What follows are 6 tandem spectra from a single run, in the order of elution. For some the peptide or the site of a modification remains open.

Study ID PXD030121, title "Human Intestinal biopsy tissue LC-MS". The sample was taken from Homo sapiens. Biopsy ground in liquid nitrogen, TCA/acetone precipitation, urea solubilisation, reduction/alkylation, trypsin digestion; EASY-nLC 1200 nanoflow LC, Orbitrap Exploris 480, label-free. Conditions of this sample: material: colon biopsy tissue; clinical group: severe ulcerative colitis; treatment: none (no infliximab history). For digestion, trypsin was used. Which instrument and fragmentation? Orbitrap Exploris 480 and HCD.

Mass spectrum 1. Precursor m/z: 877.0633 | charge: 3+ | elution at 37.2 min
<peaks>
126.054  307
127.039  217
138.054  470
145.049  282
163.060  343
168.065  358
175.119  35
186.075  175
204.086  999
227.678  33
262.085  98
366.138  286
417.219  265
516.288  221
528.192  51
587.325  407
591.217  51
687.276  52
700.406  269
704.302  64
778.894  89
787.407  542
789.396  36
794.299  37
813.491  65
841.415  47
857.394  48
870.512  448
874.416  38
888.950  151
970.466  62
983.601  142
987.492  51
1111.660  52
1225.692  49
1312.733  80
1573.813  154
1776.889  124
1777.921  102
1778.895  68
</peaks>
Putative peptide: N[Glycan:HexNAc2Hex4]M[Oxidation]SNQLGLLAVNQR with an M+1 precursor
Assignment confidence: 90%
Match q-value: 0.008
Neutral mass: 2628.168 Da (M+1 peak)
Peaks accounted for:
oxonium HexNAc fragment 138.054
oxonium HexNAc-2H2O 168.065
y1 175.119
oxonium HexNAc-H2O 186.075
oxonium HexNAc 204.086
b2 262.085
oxonium HexHexNAc 366.138
y3 417.219
y4 516.288
oxonium Hex2HexNAc 528.192
y5 587.325
b5 591.217
b6-17 687.276
y6 700.406
b6 704.302
Y0(2+) 787.407
y7 813.491
y8 870.512
b8 874.416
Y1(2+) 888.950
b9-17 970.466
y9 983.601
b9 987.492
y10 1111.660
y11 1225.692
y12 1312.733
Y0 1573.813
Y1 1776.889

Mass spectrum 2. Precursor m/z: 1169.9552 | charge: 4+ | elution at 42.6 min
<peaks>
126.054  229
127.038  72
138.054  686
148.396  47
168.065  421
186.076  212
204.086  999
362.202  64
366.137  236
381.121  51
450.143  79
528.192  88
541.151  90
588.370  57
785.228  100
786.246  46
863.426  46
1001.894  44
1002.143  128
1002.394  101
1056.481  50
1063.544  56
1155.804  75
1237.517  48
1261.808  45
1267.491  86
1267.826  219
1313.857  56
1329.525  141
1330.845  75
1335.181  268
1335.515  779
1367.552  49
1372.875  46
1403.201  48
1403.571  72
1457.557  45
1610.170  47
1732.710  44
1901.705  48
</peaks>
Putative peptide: YGC[Carbamidomethyl]C[Carbamidomethyl]PM[Oxidation]PNATC[Carbamidomethyl]C[Carbamidomethyl]SDHLHC[Carbamidomethyl]C[Carbamidomethyl]PQDTVC[Carbamidomethyl]DLIQSK carrying about 876 Da of N-glycan of unsettled composition
Assignment confidence: 90%
Neutral mass: 4675.792 Da
Peaks accounted for:
oxonium HexNAc fragment 138.054
oxonium HexNAc-2H2O 168.065
oxonium HexNAc-H2O 186.076
oxonium HexNAc 204.086
y3 362.202
oxonium HexHexNAc 366.137
b3 381.121
oxonium Hex2HexNAc 528.192
b4 541.151
y5 588.370
y7 863.426
y9 1063.544
Y0(3+) 1267.491
Y0(3+) M+1 1267.826
Y1(3+) 1335.181
Y1(3+) M+1 1335.515
y22(2+) 1367.552

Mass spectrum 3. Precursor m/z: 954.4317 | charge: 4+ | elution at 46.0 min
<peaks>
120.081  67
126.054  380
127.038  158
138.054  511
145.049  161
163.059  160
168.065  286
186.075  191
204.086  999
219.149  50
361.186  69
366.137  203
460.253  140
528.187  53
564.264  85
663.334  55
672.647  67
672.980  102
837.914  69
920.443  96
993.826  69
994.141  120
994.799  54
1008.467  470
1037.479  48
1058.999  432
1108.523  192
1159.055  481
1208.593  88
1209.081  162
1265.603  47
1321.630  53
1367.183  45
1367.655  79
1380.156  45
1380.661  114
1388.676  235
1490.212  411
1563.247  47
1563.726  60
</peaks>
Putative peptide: FVNVTVTPEDQC[Carbamidomethyl]RPNNVC[Carbamidomethyl]TGVLTR plus an N-glycan of composition HexNAc2Hex3Fuc1 (+1038.375 Da), site not determined
Assignment confidence: 90%
Neutral mass: 3813.698 Da
Peaks accounted for:
imm. F 120.081
oxonium HexNAc fragment 138.054
oxonium HexNAc-2H2O 168.065
oxonium HexNAc-H2O 186.075
oxonium HexNAc 204.086
a2 219.149
b3 361.186
oxonium HexHexNAc 366.137
b4 460.253
oxonium Hex2HexNAc 528.187
y17(3+) 672.647
y17(3+) M+1 672.980
y14(2+) 837.914
Y1(3+) 993.826
y17(2+) 1008.467
y18(2+) 1058.999
y19(2+) 1108.523
y20(2+) 1159.055
y21(2+) 1208.593
y22(2+) 1265.603
Y0(2+) 1388.676
Y1(2+) 1490.212
Y1+Fuc(2+) 1563.247

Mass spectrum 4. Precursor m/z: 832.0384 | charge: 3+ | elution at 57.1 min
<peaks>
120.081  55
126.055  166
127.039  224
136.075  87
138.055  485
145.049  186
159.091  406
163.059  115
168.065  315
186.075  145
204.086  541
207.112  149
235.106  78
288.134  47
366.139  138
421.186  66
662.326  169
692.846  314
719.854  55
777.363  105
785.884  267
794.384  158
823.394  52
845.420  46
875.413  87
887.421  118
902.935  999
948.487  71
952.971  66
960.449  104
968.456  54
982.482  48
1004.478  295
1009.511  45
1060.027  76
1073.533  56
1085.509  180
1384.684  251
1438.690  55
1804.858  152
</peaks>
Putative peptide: AYWPDVIHSFPN[Glycan:HexNAc2Hex3]R
Assignment confidence: 90%
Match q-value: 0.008
Neutral mass: 2493.093 Da
Peaks accounted for:
imm. F 120.081
imm. Y 136.075
oxonium HexNAc fragment 138.055
imm. W 159.091
oxonium HexNAc-2H2O 168.065
oxonium HexNAc-H2O 186.075
oxonium HexNAc 204.086
a2 207.112
b2 235.106
oxonium HexHexNAc 366.139
b3 421.186
b7 845.420
Y1(2+) 902.935
b8 982.482
Y2(2+) 1004.478
Y3(2+) 1085.509
Y1 1804.858

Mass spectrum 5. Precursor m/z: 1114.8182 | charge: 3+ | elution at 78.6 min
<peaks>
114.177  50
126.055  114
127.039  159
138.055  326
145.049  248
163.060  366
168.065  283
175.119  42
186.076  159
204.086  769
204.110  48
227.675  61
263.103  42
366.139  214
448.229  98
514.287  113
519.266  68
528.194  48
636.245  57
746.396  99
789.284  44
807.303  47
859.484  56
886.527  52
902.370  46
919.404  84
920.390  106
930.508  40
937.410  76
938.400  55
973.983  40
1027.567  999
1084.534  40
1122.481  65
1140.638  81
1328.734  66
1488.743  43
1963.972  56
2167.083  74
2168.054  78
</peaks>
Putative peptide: not identified
Neutral mass: 3341.433 Da

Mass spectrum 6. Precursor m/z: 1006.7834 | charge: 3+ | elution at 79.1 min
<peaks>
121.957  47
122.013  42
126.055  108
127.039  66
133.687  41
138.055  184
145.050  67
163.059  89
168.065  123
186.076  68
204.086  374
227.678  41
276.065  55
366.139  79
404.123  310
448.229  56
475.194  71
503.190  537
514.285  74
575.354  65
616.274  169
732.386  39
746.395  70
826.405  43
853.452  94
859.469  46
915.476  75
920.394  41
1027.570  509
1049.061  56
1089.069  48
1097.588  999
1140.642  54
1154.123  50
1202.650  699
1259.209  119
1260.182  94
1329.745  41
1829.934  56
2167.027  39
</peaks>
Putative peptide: no peptide assigned
Neutral mass: 3017.328 Da